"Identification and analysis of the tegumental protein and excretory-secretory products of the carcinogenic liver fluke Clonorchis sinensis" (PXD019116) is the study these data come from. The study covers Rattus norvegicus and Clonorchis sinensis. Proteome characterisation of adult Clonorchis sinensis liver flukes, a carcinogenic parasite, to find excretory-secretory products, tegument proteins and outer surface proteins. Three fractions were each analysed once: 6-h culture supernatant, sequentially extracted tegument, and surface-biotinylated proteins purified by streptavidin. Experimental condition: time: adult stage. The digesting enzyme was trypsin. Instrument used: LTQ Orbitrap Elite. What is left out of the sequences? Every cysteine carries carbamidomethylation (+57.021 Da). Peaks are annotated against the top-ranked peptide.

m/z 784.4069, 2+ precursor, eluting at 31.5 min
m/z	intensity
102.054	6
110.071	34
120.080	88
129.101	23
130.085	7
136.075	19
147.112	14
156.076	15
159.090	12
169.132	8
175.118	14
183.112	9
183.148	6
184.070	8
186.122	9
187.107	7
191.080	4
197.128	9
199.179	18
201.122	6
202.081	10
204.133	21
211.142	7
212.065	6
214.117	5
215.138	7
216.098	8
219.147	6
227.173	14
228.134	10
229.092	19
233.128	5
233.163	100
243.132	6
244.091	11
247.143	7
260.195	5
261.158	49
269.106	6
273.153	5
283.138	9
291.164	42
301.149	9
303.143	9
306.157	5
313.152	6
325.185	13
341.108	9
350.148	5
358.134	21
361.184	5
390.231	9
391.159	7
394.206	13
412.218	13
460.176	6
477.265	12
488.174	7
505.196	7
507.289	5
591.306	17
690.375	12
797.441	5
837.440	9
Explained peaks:
y1: 147.11
y2: 204.13
y3: 291.16
y4: 390.23
y5: 477.27
y6: 591.31
y7: 690.38
y8: 837.44
b2: 261.16
y1-H2O: 129.10
y1-NH3: 130.09
y2-H2O: 186.12
y2-NH3: 187.11
y3-H2O: 273.15
a2: 233.16
int NS-H2O: 184.07
int NS: 202.08
int VN: 214.12
int NE-CO: 216.10
int FV-CO: 219.15
int IN: 228.13
int NN: 229.09
int NE: 244.09
int FV: 247.14
int VNS-H2O: 283.14
int VNS: 301.15
int NNE: 358.13
int FVN: 361.18
int NEF: 391.16
E immonium: 102.05
F immonium: 120.08
Assignment: LFINNEFVNSVSGK - 99%
Molecular formula: C71H110N18O22
Monoisotopic mass: 1566.8042 Da
Precursor error: -3.2 ppm
Intensity explained: 64%
Cleavage: one end was not made by the enzyme